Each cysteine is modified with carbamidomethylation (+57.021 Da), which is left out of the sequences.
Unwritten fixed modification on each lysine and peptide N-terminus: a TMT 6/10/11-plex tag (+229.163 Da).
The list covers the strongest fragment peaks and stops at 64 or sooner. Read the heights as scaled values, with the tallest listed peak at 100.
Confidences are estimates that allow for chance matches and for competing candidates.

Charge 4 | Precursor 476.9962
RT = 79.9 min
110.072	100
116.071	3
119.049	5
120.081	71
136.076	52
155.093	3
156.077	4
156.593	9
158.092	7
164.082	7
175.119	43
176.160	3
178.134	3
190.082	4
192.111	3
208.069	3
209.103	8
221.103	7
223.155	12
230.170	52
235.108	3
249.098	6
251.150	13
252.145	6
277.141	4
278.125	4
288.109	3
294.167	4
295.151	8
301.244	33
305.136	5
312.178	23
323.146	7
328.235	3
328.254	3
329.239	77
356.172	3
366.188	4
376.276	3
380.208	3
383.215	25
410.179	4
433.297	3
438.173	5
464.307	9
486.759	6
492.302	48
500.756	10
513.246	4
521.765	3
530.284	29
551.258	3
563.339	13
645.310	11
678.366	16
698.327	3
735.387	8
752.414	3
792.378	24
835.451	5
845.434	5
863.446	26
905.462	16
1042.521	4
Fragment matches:
* 110.072 = Imm-H
* 120.081 = Imm-F
* 136.076 = Imm-Y
* 156.593 = y2++
* 158.092 = y1-NH3
* 175.119 = y1
* 192.111 = y3++
* 209.103 = int AH
* 223.155 = int HL-CO
* 230.170 = cleaved tag
* 235.108 = int YA
* 251.150 = int HL
* 294.167 = y2-H2O
* 295.151 = y2-NH3
* 301.244 = a1
* 312.178 = y2
* 323.146 = int GQH
* 329.239 = b1
* 356.172 = int FAH
* 366.188 = y3-NH3
* 383.215 = y3
* 438.173 = int N(deam)GQH
* 464.307 = a2
* 492.302 = b2
* 500.756 = b7++
* 513.246 = y8-NH3++
* 521.765 = y8++
* 530.284 = y4
* 563.339 = b3
* 645.310 = y5
* 678.366 = b4
* 698.327 = y12-H2O++
* 735.387 = b5
* 792.378 = y6
* 835.451 = a6
* 845.434 = b6-H2O
* 863.446 = b6
* 905.462 = y7
* 1042.521 = y8
Candidate peptides:
#1 VYAN(deam)GQHLFDFAHR	0.99
Chemical formula: C85[13C]4H126N23[15N]O23; Calculated monoisotopic mass: 1903.9532 Da; Precursor mass error: +1.3 ppm; Share of listed intensity explained: 89%; Cleavages seen: 13 of 13; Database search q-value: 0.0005; Protein: Galectin-4 (LGALS4, P56470); Organism: Homo sapiens; Measured neutral mass: 1903.956 Da; Residues whose order the peaks leave open: none

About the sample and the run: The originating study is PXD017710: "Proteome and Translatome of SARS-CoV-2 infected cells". Sample organism: Homo sapiens. Sample details: run type: fraction series; material: cells; fraction: 5. Digestion of the proteins employed trypsin. Instrument = Q Exactive HF; fragmentation = HCD.